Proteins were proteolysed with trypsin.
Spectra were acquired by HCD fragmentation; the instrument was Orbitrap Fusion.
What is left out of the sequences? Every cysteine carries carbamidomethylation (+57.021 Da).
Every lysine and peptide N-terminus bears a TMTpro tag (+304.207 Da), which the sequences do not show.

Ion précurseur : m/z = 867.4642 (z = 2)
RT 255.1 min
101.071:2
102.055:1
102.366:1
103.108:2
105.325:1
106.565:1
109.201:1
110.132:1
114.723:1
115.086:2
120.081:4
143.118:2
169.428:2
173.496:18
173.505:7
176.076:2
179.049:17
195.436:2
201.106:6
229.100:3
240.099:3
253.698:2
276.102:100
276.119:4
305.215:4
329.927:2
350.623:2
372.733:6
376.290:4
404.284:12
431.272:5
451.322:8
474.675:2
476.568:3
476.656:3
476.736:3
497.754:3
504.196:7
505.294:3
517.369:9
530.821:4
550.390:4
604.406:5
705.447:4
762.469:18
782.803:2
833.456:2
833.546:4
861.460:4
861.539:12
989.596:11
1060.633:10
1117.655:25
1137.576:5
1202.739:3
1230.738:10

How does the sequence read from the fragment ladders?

Neutral precursor mass: 1732.914 Da, from m/z 867.4642 at charge 2+.

From the C-terminus, the y series, with water plus one proton (19.018) as its origin:
y1 179.049: +160.031 = C(+57.02)
y2 276.102: +97.053 = P
y4 504.196: +228.094 = a gap that fits D + L/I, or E + V, or M + P, or N + N (order open)
Delta (MH+ - last y): 1229.73 = a stretch of undetermined residues

With a proton (1.007) as the starting point, the b ladder from the N-terminus reads:
b1 404.284: +403.277 = V with the terminal +304.21
b2 517.369: +113.085 = L/I
b3 604.406: +87.037 = S
b4 705.447: +101.041 = T
b5 762.469: +57.022 = G
b6 861.539: +99.070 = V
b7 989.596: +128.057 = Q
b8 1060.633: +71.037 = A
b9 1117.655: +57.022 = G
b10 1230.738: +113.083 = L/I

Together the steps give VLSTGVQAGL[gap 228.094]PC, with each open stretch written as its mass. L is written for L/I.

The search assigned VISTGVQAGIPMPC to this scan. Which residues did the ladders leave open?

Gap 228.094 -> PM (228.093)
Whole peptide: calculated 1732.918 Da, measured 1732.914.

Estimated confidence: 0.99
Interpreted peaks: 179.05 [y1+], 276.10 [y2+], 504.20 [y4+], 404.28 [b1+], 517.37 [b2+], 604.41 [b3+], 705.45 [b4+], 762.47 [b5+], 861.54 [b6+], 989.60 [b7+], 1060.63 [b8+], 1117.66 [b9+], 1230.74 [b10+], 376.29 [a1+], 833.55 [a6+], 1202.74 [a10+], 201.11 [PM-CO internal], 229.10 [PM internal], 101.07 [imm Q], 305.22 [whole tag]